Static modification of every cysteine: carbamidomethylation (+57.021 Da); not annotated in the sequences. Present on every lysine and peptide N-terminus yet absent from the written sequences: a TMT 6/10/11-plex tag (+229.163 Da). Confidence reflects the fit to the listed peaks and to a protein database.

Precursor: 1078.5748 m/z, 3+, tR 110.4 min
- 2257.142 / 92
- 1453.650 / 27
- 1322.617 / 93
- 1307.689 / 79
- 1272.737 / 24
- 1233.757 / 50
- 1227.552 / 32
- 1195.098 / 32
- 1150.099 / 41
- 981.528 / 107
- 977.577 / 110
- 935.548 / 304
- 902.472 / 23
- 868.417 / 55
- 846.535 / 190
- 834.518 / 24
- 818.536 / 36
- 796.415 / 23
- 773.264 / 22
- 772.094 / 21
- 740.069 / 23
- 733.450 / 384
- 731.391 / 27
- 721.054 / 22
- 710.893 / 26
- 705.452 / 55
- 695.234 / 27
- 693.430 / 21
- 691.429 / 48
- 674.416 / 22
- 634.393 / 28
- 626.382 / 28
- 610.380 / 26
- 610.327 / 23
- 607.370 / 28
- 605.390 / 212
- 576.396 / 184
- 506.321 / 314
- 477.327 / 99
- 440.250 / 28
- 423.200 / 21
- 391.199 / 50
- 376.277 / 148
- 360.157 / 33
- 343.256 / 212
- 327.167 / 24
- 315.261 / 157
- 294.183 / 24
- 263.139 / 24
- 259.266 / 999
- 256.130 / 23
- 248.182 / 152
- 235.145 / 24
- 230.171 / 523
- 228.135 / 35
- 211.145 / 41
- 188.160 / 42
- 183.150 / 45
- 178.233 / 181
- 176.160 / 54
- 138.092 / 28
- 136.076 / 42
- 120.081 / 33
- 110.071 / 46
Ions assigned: 120.08 (imm(F)), 136.08 (imm(Y)), 183.15 (internal PL-28), 211.15 (internal PL), 228.14 (internal VQ), 230.17 (cleaved tag), 235.15 (internal YV-28), 263.14 (internal YV), 315.26 (a1), 343.26 (b1), 360.16 (internal FDP), 376.28 (y1), 391.20 (internal YVQ), 477.33 (y2), 506.32 (b2), 576.40 (y3), 605.39 (b3), 691.43 (y4), 705.45 (a4), 733.45 (b4), 818.54 (a5), 846.54 (b5), 935.55 (y6), 977.58 (b6), 1150.10 (b17(2+)), 2257.14 (y17)
Top candidate: LYVQIMPLEDANTYRFDPFDVTK
Posterior probability: 99%
Calculated mass: 3232.6884 Da; Precursor error: +4.4 ppm; Backbone bonds with an ion: 11 of 22; Taxon: Bacillus subtilis; Observed mass: 3232.703 Da; Order taken from the database: P7-D17, P18-F19

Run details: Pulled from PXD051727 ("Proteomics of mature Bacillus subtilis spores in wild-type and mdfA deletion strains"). Sampled organism(s): Bacillus subtilis PY79. The sample: strain: PY79; material: mature spores; extract: high pH reversed-phase peptide fraction; fraction: 6. Protein cleavage by trypsin. Tandem mass spectra were obtained on Orbitrap Fusion.